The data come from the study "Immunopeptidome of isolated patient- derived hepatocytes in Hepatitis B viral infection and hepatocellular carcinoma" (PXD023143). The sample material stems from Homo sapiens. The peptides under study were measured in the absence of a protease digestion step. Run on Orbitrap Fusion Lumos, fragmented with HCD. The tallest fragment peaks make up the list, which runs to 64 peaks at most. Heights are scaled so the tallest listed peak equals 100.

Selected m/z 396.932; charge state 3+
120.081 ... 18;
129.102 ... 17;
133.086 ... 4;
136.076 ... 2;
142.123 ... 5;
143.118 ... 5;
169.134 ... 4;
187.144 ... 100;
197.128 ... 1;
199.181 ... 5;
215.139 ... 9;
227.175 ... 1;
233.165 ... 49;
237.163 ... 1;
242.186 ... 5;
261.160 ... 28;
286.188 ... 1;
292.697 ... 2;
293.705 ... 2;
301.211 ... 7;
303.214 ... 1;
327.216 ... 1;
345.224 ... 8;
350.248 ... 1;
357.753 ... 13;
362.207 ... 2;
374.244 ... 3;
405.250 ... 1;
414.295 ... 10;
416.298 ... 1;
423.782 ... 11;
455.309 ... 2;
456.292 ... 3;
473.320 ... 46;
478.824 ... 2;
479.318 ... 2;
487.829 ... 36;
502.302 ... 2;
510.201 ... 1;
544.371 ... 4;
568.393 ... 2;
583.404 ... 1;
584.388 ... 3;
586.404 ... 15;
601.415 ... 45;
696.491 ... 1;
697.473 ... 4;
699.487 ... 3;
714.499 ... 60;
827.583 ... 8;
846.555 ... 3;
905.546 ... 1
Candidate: TIFIIKGLRK
Confidence in the match: 0.99
Other candidates: none close
Modified residues: none | Cleavages seen: 8 of 9 | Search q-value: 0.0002 | Organism: Homo sapiens | Neutral mass: 1187.774 Da | Order not fixed by the main ion series: R9-K10
Fragment annotation: 120.081 immonium F | 129.102 y1-H2O+ | 187.144 a2+ | 197.128 b2-H2O+ | 199.181 internal-II-CO | 215.139 b2+ | 227.175 internal-II | 233.165 internal-IF-CO | 237.163 y4++ | 242.186 internal-IK | 261.160 internal-IF | 286.188 y2-NH3+ | 292.697 y5-NH3++ | 301.211 y5++ | 303.214 y2+ | 327.216 internal-GLR | 357.753 y6++ | 362.207 b3+ | 374.244 internal-IFI | 414.295 y7++ | 416.298 y3+ | 455.309 y4-H2O+ | 456.292 y4-NH3+ | 473.320 y4+ | 479.318 y8-NH3++ | 487.829 y8++ | 544.371 y9++ | 584.388 y5-NH3+ | 601.415 y5+ | 697.473 y6-NH3+ | 714.499 y6+ | 827.583 y7+